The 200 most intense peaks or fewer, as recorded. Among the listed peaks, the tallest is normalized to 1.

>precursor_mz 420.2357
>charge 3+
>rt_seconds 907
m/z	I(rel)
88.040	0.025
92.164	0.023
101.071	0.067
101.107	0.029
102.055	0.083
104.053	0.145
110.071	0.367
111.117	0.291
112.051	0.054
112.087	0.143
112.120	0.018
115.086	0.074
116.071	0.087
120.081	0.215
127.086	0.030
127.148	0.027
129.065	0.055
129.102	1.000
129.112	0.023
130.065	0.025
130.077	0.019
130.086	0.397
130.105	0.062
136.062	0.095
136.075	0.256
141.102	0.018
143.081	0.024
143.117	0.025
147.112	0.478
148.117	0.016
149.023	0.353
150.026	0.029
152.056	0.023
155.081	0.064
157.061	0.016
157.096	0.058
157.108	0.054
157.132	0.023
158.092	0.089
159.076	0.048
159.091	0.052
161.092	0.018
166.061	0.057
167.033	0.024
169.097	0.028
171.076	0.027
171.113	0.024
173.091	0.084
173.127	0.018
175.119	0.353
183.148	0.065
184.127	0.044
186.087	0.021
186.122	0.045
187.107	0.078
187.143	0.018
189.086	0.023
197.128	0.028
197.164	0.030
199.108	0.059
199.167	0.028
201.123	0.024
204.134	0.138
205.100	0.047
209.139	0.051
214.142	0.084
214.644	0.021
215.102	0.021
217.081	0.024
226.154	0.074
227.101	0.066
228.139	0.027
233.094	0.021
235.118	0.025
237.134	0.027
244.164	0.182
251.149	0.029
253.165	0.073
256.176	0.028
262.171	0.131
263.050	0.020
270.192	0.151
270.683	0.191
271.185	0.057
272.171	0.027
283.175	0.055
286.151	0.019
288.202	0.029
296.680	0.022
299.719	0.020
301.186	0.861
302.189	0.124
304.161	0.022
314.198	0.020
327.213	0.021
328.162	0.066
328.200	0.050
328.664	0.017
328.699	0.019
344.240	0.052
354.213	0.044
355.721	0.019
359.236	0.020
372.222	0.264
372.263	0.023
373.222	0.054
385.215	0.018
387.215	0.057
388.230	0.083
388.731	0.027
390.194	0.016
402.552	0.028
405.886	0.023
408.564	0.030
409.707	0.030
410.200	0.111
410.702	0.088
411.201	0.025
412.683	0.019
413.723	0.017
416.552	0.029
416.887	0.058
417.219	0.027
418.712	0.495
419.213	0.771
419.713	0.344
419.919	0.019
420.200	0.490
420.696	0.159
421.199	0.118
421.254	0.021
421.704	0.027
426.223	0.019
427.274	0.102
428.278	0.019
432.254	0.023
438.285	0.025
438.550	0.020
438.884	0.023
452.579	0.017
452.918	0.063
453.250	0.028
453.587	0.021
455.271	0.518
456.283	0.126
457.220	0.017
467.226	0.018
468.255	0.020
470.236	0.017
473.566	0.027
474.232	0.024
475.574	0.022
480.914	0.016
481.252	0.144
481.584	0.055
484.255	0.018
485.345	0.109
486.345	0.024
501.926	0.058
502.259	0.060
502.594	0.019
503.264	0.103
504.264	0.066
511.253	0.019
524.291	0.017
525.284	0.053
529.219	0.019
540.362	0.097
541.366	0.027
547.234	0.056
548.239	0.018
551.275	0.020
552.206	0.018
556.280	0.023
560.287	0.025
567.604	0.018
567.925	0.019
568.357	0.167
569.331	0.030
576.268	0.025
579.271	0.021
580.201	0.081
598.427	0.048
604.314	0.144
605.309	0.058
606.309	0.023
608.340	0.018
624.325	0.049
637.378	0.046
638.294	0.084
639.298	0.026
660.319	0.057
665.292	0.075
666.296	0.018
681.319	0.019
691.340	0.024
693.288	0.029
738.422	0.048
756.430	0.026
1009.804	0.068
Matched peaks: y1+ (147.112); y2+ (204.134); y3+ (301.186); y4+ (372.222); y5+ (503.264); y6+ (604.314); y7+ (691.340); b2+ (270.192); b3+ (327.213); b4+ (455.271); b4++ (228.139); b5+ (568.357); b6++ (328.200); b7+ (756.430); y1-H2O+ (129.102); y1-NH3+ (130.086); y2-H2O+ (186.122); y2-NH3+ (187.107); y3-H2O+ (283.175); y4-H2O+ (354.213); b2-NH3+ (253.165); b2-NH3++ (127.086); b6-H2O+ (637.378); b7-H2O+ (738.422); a4+ (427.274); a5+ (540.362); imm(Q) (101.071); imm(K) (101.107); imm(M) (104.053); imm(R-NH3) (112.087); imm(R) (129.112); y1+ iso1 (148.117); y3+ iso1 (302.189); b6++ iso1 (328.699); a4+ iso1 (428.278); y5+ iso1 (504.264); a5+ iso1 (541.366)
Proposed sequence: LRGQLSTMAPGK - high, 99%
Modifications: none
Formula: C53H95N17O16S
Theoretical neutral mass: 1257.6863 Da
Precursor mass error: -0.8 ppm
Bond coverage: 10 of 11
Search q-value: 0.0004

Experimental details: Organism: Caulobacter vibrioides NA1000. Sample conditions: strain: NA1000; material: cells; genotype: wild type; time: exponential phase; medium: PYE; extract: SCX fraction, IMAC phosphopeptide enrichment. Digestion: trypsin. Tandem mass spectra were obtained on Q Exactive by means of HCD fragmentation.